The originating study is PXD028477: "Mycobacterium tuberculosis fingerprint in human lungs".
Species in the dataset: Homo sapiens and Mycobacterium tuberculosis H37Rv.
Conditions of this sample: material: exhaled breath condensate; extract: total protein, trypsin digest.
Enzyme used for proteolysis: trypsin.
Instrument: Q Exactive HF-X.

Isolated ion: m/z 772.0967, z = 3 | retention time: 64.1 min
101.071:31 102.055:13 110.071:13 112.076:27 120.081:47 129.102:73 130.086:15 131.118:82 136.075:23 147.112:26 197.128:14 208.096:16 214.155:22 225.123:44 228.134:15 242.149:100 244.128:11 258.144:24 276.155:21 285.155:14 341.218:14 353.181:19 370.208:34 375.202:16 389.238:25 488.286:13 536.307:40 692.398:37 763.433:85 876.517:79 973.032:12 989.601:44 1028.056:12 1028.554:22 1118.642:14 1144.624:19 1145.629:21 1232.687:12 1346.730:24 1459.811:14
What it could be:
1) LQQLEDKLNNELLAK[+27.9949]FLEK [probable]
PTMs: formylation on K15
Calculated mass: 2313.2580 Da
Explained intensity: 81%
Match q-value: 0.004
Taxon: Bos taurus
Neutral mass: 2313.268 Da
Fragment ions: {"y1 +K": 147.11, "y2 +E": 276.16, "y3 +L": 389.24, "y4 +F": 536.31, "y5 +K[+27.9949]": 692.40, "y6 +A": 763.43, "y7 +L": 876.52, "y8 +L": 989.60, "y9 +E": 1118.64, "y10 +N": 1232.69, "y11 +N": 1346.73, "y12 +L": 1459.81, "y16++": 973.03, "b2 +LQ": 242.15, "b3 +Q": 370.21, "y1-H2O": 129.10, "y1-NH3": 130.09, "y2-H2O": 258.14, "y17-H2O++": 1028.06, "y17-NH3++": 1028.55, "b2-NH3": 225.12, "b3-NH3": 353.18, "a2": 214.16, "int(LN)": 228.13, "int(DK)": 244.13, "int(LAK[+27.9949])": 341.22, "int(AK[+27.9949]F)": 375.20, "int(LAK[+27.9949]F)": 488.29, "imm. Q": 101.07, "imm. E": 102.06, "imm. F": 120.08}